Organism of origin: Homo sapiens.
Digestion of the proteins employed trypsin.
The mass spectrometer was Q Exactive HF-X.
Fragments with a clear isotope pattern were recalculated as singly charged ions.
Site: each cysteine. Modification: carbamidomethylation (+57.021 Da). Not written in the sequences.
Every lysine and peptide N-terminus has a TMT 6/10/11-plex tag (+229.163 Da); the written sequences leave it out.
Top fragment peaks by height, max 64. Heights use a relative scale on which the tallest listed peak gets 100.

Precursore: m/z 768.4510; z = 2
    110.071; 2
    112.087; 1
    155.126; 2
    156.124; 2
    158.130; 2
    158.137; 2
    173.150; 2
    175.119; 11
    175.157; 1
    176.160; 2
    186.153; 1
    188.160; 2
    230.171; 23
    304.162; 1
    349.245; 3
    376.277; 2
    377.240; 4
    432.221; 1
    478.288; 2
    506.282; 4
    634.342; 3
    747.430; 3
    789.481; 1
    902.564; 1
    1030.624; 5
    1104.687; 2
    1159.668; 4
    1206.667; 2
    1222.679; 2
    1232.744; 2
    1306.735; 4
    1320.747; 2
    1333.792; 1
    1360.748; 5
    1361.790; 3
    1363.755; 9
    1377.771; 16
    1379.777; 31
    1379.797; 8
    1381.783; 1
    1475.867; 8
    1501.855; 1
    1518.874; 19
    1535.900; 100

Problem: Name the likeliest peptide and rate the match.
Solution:
* FEQLKQER [firm, 99%]

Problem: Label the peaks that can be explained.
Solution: y1 (175.119), y2 (304.162), y3 (432.221), y4 (789.481), y5 (902.564), y6 (1030.624), y7 (1159.668), b1 (377.240), b2 (506.282), b3 (634.342), b4 (747.430), b5 (1104.687), b6 (1232.744), b7 (1361.790), a1 (349.245), a2 (478.288), a7 (1333.792), precursor (1535.900), immonium R-NH3 (112.087), intact tag (230.171)

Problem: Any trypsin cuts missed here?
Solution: Missed sites: 1, after K5.